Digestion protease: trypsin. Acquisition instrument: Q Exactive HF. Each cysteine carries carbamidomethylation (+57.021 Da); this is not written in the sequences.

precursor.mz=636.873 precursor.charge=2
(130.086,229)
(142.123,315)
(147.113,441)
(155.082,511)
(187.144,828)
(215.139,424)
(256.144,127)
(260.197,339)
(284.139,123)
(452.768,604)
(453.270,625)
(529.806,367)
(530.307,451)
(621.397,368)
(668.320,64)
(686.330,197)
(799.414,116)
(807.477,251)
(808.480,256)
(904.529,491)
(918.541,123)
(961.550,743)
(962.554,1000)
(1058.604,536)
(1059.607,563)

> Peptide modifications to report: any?
None.

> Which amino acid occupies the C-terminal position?
Lysine (K)

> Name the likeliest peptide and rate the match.
LTPGPWTFILK
Confidence: near certain

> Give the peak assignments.
147.11: y(1)
260.20: y(2)
621.40: y(5)
807.48: y(6)
904.53: y(7)
452.77: y(7)++
961.55: y(8)
1058.60: y(9)
529.81: y(9)++
215.14: b(2)
130.09: y(1)-NH3
187.14: a(2)
155.08: int PG
256.14: int PW-CO
284.14: int PW
686.33: int PGPWTF
453.27: y(7)++ isotope
530.31: y(9)++ isotope
808.48: y(6) isotope
1059.61: y(9) isotope

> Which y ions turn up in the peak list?
y1, y2, y5, y6, y7, y8 and y9.